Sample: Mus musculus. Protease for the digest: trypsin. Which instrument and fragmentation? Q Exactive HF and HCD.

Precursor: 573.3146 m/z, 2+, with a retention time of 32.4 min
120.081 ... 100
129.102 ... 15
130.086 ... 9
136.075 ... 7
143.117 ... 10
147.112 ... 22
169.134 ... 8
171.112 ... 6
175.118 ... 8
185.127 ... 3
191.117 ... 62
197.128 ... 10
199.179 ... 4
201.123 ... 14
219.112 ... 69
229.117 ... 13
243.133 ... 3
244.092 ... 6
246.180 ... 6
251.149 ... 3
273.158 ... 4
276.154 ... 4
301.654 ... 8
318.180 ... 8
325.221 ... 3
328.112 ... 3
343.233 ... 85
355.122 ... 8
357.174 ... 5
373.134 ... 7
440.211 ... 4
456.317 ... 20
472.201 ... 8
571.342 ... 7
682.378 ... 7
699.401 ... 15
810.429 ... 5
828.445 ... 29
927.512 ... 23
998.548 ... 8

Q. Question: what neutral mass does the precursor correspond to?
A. Applying (m/z − 1.00728) × 2 yields 1144.615 Da.

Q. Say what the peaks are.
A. 120.081 = immonium F | 129.102 = y1-H2O | 130.086 = y1-NH3 | 143.117 = internal AV-CO | 147.112 = y1 | 169.134 = internal PV-CO | 171.112 = internal AV | 191.117 = a2 | 197.128 = internal PV | 201.123 = internal VE-CO | 219.112 = b2 | 229.117 = internal VE | 244.092 = internal QD | 246.180 = y2 | 318.180 = b3 | 325.221 = y3-H2O | 343.233 = y3 | 355.122 = internal EQD-H2O | 357.174 = internal VEQ | 373.134 = internal EQD | 456.317 = y4 | 472.201 = internal VEQD | 571.342 = y5 | 682.378 = y6-NH3 | 699.401 = y6 | 810.429 = y7-H2O | 828.445 = y7 | 927.512 = y8 | 998.548 = y9

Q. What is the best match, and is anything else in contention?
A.
1. FAVEQDIPVK, probability 99%

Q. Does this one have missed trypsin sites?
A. None present.

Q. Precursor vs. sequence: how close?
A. Theoretical m/z 573.3137; mass error +1.6 ppm.

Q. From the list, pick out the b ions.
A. b2 and b3.

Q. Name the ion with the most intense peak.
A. The ion at m/z 120.081 is immonium F, corresponding to the immonium ion of phenylalanine.